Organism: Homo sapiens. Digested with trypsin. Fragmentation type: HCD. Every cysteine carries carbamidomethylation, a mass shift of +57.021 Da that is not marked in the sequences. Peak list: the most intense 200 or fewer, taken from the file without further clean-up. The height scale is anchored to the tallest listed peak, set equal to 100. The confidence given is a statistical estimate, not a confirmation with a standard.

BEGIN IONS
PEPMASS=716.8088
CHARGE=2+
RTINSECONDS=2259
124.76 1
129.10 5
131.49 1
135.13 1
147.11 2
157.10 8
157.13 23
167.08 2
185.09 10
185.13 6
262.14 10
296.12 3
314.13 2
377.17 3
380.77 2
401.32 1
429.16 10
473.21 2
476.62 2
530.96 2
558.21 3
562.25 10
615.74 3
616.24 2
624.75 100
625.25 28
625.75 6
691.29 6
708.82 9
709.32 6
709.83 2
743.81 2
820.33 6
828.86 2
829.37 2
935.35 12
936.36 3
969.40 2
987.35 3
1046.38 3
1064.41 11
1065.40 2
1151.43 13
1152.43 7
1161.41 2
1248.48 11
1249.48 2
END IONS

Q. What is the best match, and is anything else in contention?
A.
#1 ALPSEDEEGQDDK | almost certain

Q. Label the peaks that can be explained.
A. 129.10 -> y1-H2O | 147.11 -> y1 | 157.10 -> internal-PS-CO | 157.13 -> a2 | 167.08 -> internal-PS-H2O | 185.09 -> internal-PS | 185.13 -> b2 | 262.14 -> y2 | 296.12 -> internal-PSE-H2O | 314.13 -> internal-PSE | 377.17 -> y3 | 429.16 -> internal-PSED | 558.21 -> internal-PSEDE | 562.25 -> y5 | 615.74 -> y11-H2O^2 | 616.24 -> y11-H2O^2 isotope | 624.75 -> y11^2 | 625.25 -> y11^2 isotope | 625.75 -> y11^2 2nd isotope | 691.29 -> y6 | 820.33 -> y7 | 935.35 -> y8 | 936.36 -> y8 isotope | 1046.38 -> y9-H2O | 1064.41 -> y9 | 1065.40 -> y9 isotope | 1151.43 -> y10 | 1152.43 -> y10 isotope | 1248.48 -> y11 | 1249.48 -> y11 isotope